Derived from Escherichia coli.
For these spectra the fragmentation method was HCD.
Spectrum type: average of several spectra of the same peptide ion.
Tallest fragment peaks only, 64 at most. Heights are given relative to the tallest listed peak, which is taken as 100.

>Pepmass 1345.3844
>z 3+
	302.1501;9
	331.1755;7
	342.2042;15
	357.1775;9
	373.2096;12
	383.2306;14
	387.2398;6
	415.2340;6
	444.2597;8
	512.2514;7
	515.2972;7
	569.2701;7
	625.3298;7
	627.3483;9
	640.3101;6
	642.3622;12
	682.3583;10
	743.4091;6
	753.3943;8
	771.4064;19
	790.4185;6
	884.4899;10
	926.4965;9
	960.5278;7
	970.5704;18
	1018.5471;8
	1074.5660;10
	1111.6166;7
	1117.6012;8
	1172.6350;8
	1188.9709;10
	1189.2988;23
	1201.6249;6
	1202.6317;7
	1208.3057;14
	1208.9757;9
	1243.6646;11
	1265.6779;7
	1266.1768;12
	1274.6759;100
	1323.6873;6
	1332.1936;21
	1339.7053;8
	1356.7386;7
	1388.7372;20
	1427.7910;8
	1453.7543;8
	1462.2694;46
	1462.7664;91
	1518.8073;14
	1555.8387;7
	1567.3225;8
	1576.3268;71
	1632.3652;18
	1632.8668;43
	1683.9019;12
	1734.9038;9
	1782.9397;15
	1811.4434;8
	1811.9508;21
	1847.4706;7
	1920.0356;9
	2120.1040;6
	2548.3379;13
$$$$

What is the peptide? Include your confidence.
#1 VEIAGPGFINIFLDPAFLAEHVQQALASDRLGVATPEK | very high

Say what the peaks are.
ion	m/z
int(PGF)	302.1501
b3	342.2042
y3	373.2096
int(PGFI)	415.2340
y6-NH3	627.3483
int(PGFINI)	642.3622
a8	743.4091
b8-H2O	753.3943
b8	771.4064
b9	884.4899
y18 2+	960.5278
y9	970.5704
b11	1111.6166
b21-H2O 2+	1117.6012
y11	1172.6350
y12	1243.6646
y24-H2O 2+	1265.6779
y24-NH3 2+	1266.1768
y24 2+	1274.6759
y25-NH3 2+	1323.6873
y25 2+	1332.1936
b25 2+	1339.7053
y13	1356.7386
y26 2+	1388.7372
y14	1427.7910
y27-NH3 2+	1453.7543
y27 2+	1462.2694
y27 2+ 13C	1462.7664
y28 2+	1518.8073
y15	1555.8387
y29-NH3 2+	1567.3225
y30 2+	1632.3652
y30 2+ 13C	1632.8668
y16	1683.9019
y17	1782.9397
y34 2+	1811.4434
y34 2+ 13C	1811.9508
y18	1920.0356
y20	2120.1040
y24	2548.3379

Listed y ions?
y3, y9, y11, y12, y13, y14, y15, y16, y17, y18, y20, y24, y25, y26, y27, y28, y30 and y34.